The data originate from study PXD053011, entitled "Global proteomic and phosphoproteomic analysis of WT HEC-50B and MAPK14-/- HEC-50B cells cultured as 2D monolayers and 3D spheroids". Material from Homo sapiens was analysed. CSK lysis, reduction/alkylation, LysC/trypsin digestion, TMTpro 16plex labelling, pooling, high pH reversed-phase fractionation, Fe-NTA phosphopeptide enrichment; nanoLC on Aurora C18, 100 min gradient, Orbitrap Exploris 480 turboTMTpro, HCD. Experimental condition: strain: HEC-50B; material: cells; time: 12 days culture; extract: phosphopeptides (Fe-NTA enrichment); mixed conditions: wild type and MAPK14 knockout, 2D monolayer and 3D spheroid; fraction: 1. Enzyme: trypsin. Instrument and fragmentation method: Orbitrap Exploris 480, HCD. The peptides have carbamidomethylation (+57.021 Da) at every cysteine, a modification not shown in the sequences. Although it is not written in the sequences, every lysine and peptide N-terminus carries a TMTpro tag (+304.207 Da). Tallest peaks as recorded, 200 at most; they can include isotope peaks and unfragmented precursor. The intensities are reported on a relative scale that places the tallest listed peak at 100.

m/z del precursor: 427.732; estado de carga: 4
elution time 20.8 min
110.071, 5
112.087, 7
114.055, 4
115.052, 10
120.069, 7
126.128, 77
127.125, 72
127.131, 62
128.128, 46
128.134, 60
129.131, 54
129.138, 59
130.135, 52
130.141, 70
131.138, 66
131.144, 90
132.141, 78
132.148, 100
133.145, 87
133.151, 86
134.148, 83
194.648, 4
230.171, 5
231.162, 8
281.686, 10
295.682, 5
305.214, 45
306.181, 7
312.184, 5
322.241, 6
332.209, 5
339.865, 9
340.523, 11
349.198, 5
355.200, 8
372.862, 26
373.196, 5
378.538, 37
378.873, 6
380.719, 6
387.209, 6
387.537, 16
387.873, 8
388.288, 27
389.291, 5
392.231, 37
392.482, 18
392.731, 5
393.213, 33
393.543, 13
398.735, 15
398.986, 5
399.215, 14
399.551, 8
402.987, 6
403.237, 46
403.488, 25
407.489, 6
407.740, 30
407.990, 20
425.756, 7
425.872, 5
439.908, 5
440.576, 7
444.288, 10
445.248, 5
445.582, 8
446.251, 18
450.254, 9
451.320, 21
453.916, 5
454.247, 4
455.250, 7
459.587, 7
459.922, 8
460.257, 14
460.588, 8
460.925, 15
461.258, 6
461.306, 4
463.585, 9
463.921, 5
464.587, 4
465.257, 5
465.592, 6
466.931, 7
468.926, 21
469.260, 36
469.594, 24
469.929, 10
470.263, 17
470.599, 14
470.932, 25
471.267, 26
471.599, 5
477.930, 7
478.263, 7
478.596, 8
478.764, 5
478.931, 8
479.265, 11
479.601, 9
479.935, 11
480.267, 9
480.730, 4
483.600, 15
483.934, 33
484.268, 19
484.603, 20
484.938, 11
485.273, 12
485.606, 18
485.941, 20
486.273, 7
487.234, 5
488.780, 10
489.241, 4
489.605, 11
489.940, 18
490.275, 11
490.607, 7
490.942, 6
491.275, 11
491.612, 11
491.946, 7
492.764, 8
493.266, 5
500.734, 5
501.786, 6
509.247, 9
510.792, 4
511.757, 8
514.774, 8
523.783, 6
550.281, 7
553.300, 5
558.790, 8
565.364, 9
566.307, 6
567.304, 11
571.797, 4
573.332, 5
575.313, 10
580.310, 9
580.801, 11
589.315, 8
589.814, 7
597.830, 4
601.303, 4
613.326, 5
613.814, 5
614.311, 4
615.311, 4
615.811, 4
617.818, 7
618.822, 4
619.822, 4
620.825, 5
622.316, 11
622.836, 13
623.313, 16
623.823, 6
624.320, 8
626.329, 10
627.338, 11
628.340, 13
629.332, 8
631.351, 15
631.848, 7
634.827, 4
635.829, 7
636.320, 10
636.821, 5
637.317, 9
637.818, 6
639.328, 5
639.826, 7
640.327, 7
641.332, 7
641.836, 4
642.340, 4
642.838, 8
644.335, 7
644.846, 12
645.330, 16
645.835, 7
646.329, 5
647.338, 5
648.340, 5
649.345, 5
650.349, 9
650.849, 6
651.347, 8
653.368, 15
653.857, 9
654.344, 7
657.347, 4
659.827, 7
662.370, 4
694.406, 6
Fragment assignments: imm(R-NH3) at 112.09 | tag reporter at 126.13 | tag reporter at 127.13 | tag reporter at 127.13 | tag reporter at 128.13 | tag reporter at 128.13 | tag reporter at 129.13 | tag reporter at 129.14 | tag reporter at 130.14 | tag reporter at 130.14 | tag reporter at 131.14 | tag reporter at 131.14 | tag reporter at 132.14 | tag reporter at 132.15 | tag reporter at 133.15 | tag reporter at 133.15 | tag reporter at 134.15 | b1(2+) at 231.16 | b2(2+) at 295.68 | intact tag at 305.21 | b4-H3PO4(2+) at 380.72 | p-H3PO4(4+) at 403.24 | p-H3PO4(4+) M+1 at 403.49 | y4(2+) at 425.76 | y1 at 451.32 | y6-H3PO4(2+) at 510.79 | y2 at 565.36 | b2-NH3 at 573.33 | y7-H3PO4(2+) at 575.31 | b7-H3PO4(2+) at 580.31 | y3 at 694.41
Candidate: RETS[Phospho]RENK
Confidence in the match: 0.70
Lower-ranked matches: RET[Phospho]SRENK, probability 0.20